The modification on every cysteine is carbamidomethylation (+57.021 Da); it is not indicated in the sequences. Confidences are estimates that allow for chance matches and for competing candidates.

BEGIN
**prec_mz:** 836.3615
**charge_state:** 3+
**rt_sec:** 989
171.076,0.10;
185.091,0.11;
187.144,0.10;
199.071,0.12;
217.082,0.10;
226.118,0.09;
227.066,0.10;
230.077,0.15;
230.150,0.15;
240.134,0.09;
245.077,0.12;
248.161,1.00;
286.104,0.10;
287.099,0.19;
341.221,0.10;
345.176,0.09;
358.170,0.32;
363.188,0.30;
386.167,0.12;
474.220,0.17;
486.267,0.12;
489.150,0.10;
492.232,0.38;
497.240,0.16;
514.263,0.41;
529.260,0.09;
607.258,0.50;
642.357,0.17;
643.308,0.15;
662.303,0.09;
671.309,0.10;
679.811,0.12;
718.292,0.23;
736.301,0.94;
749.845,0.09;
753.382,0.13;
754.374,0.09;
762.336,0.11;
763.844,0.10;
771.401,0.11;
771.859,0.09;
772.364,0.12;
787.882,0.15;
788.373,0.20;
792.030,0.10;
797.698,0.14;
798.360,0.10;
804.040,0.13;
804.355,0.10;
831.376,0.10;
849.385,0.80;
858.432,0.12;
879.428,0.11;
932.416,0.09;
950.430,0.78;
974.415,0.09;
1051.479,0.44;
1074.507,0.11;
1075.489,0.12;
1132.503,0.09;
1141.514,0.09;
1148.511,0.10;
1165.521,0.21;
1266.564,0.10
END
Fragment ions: {"y2 +TK": 248.161, "y3 +D": 363.188, "y4 +E": 492.232, "y5 +D": 607.258, "y6 +E": 736.301, "y7 +I": 849.385, "y8 +T": 950.430, "y9 +T": 1051.479, "y10 +N": 1165.521, "y11 +T": 1266.564, "b3 +KND": 358.170, "b5 +GV": 514.263, "b6 +K": 642.357, "b7 +E": 771.401, "b8 +S": 858.432, "b10 +SE": 1074.507, "y2-H2O": 230.150, "y3-H2O": 345.176, "y4-H2O": 474.220, "y6-H2O": 718.292, "y7-H2O": 831.376, "y8-H2O": 932.416, "b2-NH3": 226.118, "b3-NH3++": 171.076, "b5-NH3": 497.240, "b7-H2O": 753.382, "b7-NH3": 754.374, "b13-H3PO4++": 679.811, "a5": 486.267, "int(ES-H2O)": 199.071, "int(ES)": 217.082, "int(ED-H2O)": 227.066, "int(ND)": 230.077, "int(ED)": 245.077, "int(NDG)": 287.099, "int(NDGV)": 386.167, "int(EDED)": 489.150}
First choice: KNDGVKESSES[Phospho]TNTTIEDEDTK [high]; alternatively KNDGVKESS[Phospho]ESTNTTIEDEDTK [very low]
PTMs: phosphorylation on S11 | Molecular formula: C96H160N27O49P | Error: +1.2 ppm | Share of listed intensity explained: 76% | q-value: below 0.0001 | Taxon: Mus musculus

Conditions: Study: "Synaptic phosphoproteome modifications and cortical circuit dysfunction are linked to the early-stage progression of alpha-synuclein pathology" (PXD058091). The sample comes from Mus musculus. Sample conditions: strain: C57; material: sensorimotor cortex homogenate; treatment: alpha-synuclein preformed fibrils; time: 3 months post-injection; extract: phosphopeptide enrichment (PolyMAC). Peptides were generated by digestion with trypsin. Data were collected with HCD fragmentation on Orbitrap Fusion Lumos.